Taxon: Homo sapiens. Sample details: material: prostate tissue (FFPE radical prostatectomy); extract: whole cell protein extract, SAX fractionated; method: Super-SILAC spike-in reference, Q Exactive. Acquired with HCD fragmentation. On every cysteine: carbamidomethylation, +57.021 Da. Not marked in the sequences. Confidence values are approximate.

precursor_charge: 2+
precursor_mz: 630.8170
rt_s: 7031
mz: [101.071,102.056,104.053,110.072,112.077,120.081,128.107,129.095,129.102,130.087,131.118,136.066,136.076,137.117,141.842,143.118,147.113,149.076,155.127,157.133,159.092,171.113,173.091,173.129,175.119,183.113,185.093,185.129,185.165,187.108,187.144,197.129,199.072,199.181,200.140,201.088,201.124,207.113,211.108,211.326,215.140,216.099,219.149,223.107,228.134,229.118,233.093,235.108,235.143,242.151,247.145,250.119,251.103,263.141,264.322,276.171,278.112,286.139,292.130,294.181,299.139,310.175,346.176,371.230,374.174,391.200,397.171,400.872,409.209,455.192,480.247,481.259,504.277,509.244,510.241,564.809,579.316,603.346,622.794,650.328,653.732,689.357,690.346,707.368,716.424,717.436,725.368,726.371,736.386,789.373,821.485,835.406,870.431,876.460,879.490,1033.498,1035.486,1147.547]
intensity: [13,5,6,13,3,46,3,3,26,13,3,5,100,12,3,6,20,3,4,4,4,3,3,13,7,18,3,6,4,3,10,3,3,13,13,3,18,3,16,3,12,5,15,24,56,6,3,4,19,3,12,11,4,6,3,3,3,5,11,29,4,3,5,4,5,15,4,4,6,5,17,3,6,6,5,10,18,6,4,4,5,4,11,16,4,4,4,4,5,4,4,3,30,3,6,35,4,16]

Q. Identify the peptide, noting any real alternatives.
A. INYYQVADFK, 99%

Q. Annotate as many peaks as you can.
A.
101.071 → imm Q
120.081 → imm F
129.102 → y1-H2O
130.087 → y1-NH3
136.076 → imm Y
143.118 → VA-CO internal
147.113 → y1
171.113 → VA internal
200.140 → a2
211.108 → b2-NH3
228.134 → b2
250.119 → NY-CO internal
276.171 → y2-H2O
278.112 → NY internal
286.139 → VAD internal
292.130 → YQ internal
294.181 → y2
374.174 → b3-NH3
391.200 → b3
409.209 → y3
455.192 → YYQ internal
480.247 → y4
579.316 → y5
689.357 → y6-H2O
690.346 → y6-NH3
707.368 → y6
835.406 → b7-NH3
870.431 → y7
1033.498 → y8
1147.547 → y9

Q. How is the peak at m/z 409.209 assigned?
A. m/z 409.209 is due to y3, that is, the last 3 residues (DFK), charge 1+.

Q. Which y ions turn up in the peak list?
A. y1, y2, y3, y4, y5, y6, y7, y8 and y9.

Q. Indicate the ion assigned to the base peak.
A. m/z 136.076, ion imm Y, the immonium ion of tyrosine.